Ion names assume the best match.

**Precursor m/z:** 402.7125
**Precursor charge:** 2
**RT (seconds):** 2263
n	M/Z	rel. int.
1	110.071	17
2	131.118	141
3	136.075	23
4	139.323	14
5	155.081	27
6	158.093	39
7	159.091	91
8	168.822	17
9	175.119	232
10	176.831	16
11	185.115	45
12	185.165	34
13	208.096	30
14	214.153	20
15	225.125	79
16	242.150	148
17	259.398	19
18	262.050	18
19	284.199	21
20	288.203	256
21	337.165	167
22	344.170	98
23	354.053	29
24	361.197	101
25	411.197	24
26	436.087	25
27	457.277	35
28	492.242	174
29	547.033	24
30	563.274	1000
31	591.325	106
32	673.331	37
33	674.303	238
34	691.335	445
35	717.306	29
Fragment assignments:
175.119  y1 +R
361.197  y2 +W
492.242  y3 +M
563.274  y4 +A
691.335  y5 +Q
242.150  b2 +IQ
158.093  y1-NH3
344.170  y2-NH3
674.303  y5-NH3
225.125  b2-NH3
214.153  a2
159.091  immonium W
Peptide: IQAMWR (confidence 99%)
Chemical formula: C36H57N11O8S | Mass error: -1.0 ppm | Intensity explained: 70% | Backbone bonds with an ion: 5 of 5 | Measured neutral mass: 803.410 Da

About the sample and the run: The origin of the sample is Homo sapiens. Enzymatic digestion was performed using trypsin. Precursor fragmentation: HCD.